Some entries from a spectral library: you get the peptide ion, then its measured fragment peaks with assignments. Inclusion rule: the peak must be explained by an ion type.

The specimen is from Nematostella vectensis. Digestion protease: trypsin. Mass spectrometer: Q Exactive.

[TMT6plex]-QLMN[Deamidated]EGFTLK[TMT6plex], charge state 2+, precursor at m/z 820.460
120.0805 18 (imm F)
230.1693 100 (tag ion)
330.2327 12 (a1)
358.2273 31 (b1)
376.2742 42 (y1)
443.3162 5 (a2)
471.3124 17 (b2)
489.3570 14 (y2)
590.4060 9 (y3)
602.3510 9 (b3)
717.3773 25 (b4)
737.4719 4 (y4)
794.4937 12 (y5)
846.4205 9 (b5)
903.4344 5 (b6)
923.5378 16 (y6)
1038.5624 9 (y7)
1050.5066 8 (b7)
1133.5381 4 (b8-H2O)
1151.5529 5 (b8)
1169.6053 8 (y8)
1246.6202 4 (b9-H2O)
1264.6287 4 (b9)
1282.6873 12 (y9)
Confidence in the match: 0.99

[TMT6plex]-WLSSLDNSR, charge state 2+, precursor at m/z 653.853
112.0868 8 (imm R-NH3)
158.0917 11 (y1-NH3)
175.1183 38 (y1)
230.1692 100 (tag ion)
245.1232 5 (y2-NH3)
262.1496 5 (y2)
359.1656 6 (y3-NH3)
376.1925 39 (y3)
388.2529 7 (a1)
416.2473 16 (b1)
529.3312 7 (b2)
616.3627 5 (b3)
691.3328 3 (y6)
703.3958 6 (b4)
778.3649 6 (y7)
891.4479 8 (y8)
931.5050 8 (b6)
Confidence in the match: 0.99

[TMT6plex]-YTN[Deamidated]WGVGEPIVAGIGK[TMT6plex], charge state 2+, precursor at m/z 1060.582
136.0740 4 (imm Y)
183.1470 10 (int(PI-CO))
211.1413 7 (int(PI))
230.1673 96 (tag ion)
284.1200 3 (int(GEP))
310.2079 5 (int(PIV))
365.2339 11 (a1)
376.2711 23 (y1)
393.2283 27 (b1)
433.2919 46 (y2)
438.2644 3 (int(PIVAG))
466.2789 4 (a2)
494.2752 14 (b2)
546.3745 11 (y3)
591.2910 2 (b3-H2O)
603.3953 36 (y4)
609.3006 100 (b3)
674.4312 34 (y5)
767.3805 5 (a4)
773.4979 18 (y6)
795.3769 14 (b4)
852.3975 27 (b5)
923.4706 9 (a6)
951.4658 19 (b6)
983.6323 34 (y8)
1008.4857 10 (b7)
1052.0764 10 (p-NH3^2)
1109.5309 7 (a8)
1112.6694 2 (y9)
1137.5270 27 (b8)
1169.6952 13 (y10)
1234.5789 3 (b9)
1325.7854 6 (y12)
1347.6641 5 (b10)
1446.7284 3 (b11)
1511.8645 7 (y13)
1517.7676 3 (b12)
Confidence in the match: 0.99

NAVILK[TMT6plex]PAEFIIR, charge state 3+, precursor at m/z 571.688
102.0541 3 (imm E)
120.0795 12 (imm F)
141.1005 5 (int(PA-CO))
143.1160 3 (int(AV-CO))
158.0905 65 (a2)
169.0587 3 (b2-NH3)
169.0949 9 (int(PA))
171.1108 4 (int(AV))
175.1172 37 (y1)
185.1627 12 (int(VI-CO))
186.0850 66 (b2)
213.1570 7 (int(VI))
230.1673 81 (tag ion)
257.1579 8 (a3)
267.1418 6 (b3-H2O)
271.1732 6 (y2-NH3)
277.1147 4 (int(EF))
285.1522 61 (b3)
288.1993 4 (y2)
298.1361 15 (int(PAE))
445.2038 17 (int(PAEF))
471.3437 21 (int(LK[TMT6plex]))
548.3492 14 (y4)
558.2839 4 (int(PAEFI))
584.4262 36 (int(ILK[TMT6plex]))
677.3871 4 (y5)
683.4942 10 (int(VILK[TMT6plex]))
748.4224 5 (y6)
828.4478 4 (y7-NH3)
845.4769 100 (y7)
1202.7318 23 (y8)
1315.8138 19 (y9)
1428.8960 32 (y10)
1527.9614 10 (y11)
Confidence in the match: 0.99